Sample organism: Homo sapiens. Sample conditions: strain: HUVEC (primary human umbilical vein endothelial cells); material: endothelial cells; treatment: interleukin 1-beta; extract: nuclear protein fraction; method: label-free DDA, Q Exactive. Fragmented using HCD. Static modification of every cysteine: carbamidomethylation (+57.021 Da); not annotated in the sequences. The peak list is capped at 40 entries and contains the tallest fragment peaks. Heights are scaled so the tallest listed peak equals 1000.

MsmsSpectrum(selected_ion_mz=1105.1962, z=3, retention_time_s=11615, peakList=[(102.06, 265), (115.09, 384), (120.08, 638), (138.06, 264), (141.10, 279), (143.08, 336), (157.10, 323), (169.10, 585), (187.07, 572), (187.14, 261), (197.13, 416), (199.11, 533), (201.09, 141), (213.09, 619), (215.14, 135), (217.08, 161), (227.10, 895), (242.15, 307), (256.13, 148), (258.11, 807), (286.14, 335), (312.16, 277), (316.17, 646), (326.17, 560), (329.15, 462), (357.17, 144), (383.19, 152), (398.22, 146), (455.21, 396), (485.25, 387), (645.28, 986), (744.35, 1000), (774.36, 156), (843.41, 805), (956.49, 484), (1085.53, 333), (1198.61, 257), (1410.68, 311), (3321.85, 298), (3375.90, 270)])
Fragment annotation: imm. E at 102.06, a2 at 115.09, imm. F at 120.08, b2 at 143.08, b3 at 242.15, VGE internal at 286.14, PAF internal at 316.17, PDL internal at 326.17, AVGE internal at 357.17, VGEP internal at 383.19, y4 at 398.22, EPDL internal at 455.21, y5 at 485.25, y6 at 645.28, y7 at 744.35, y8 at 843.41, y9 at 956.49, y10 at 1085.53, y11 at 1198.61, y13 at 1410.68
Candidates: {"AAVGEPAFLSEEFQNSPEPDLEIVVCSGHGK": "90%"}
Modified residues: only the fixed ones; Elemental formula: C145H221N37O50S; Precursor mass error: +1.8 ppm; Explained intensity: 54%; Backbone bonds with an ion: 11 of 30; Source protein: Cleavage and polyadenylation specificity factor subunit 1 (CPSF1, Q10570); Location: 478-508; Observed mass: 3312.567 Da